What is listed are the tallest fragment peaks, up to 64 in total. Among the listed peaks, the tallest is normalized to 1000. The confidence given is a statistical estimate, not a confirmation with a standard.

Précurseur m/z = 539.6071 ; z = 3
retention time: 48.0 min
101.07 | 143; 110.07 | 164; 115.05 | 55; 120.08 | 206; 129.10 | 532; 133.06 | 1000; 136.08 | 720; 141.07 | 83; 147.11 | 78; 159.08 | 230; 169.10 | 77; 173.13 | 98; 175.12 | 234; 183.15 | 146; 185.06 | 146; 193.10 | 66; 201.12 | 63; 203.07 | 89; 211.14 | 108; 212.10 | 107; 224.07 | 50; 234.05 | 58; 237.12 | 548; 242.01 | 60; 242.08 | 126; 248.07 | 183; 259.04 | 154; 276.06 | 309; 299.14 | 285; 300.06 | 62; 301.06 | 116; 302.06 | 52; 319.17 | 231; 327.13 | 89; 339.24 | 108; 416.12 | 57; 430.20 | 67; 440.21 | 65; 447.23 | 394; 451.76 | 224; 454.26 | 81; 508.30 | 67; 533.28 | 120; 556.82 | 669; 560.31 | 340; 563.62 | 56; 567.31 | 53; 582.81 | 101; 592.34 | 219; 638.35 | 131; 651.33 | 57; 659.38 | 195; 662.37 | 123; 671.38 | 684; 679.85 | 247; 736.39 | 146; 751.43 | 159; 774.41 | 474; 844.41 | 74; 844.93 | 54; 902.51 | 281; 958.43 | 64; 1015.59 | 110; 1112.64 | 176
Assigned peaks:
175.12: y1
319.17: y3
447.23: y4
560.31: y5
659.38: y6
774.41: y7
902.51: y8
451.76: y8^2
1015.59: y9
508.30: y9^2
1112.64: y10
556.82: y10^2
592.34: y11^2
671.38: y13^2
276.06: b2
958.43: b9
430.20: y4-NH3
662.37: y13-H2O^2
416.12: b4-H2O
248.07: a2
141.07: int. GT-H2O
159.08: int. GT
169.10: int. AP
183.15: int. PL-CO
211.14: int. PL
339.24: int. PLK
454.26: int. PLKD
101.07: immonium Q
Putative peptide: DC[Carbamidomethyl]GTAPLKDVLQGSR
ID confidence: very strong, 99%
PTMs: carbamidomethylation on C2; Chemical formula: C66H113N21O24S; Calculated monoisotopic mass: 1615.7988 Da; Precursor error: +0.4 ppm; Share of listed intensity explained: 50%; Measured neutral mass: 1615.799 Da

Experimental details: Taxon: Homo sapiens. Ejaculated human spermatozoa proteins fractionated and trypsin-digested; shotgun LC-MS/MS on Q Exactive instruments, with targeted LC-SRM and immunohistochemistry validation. Recorded for this sample: material: ejaculated spermatozoa. Dissociation method: HCD.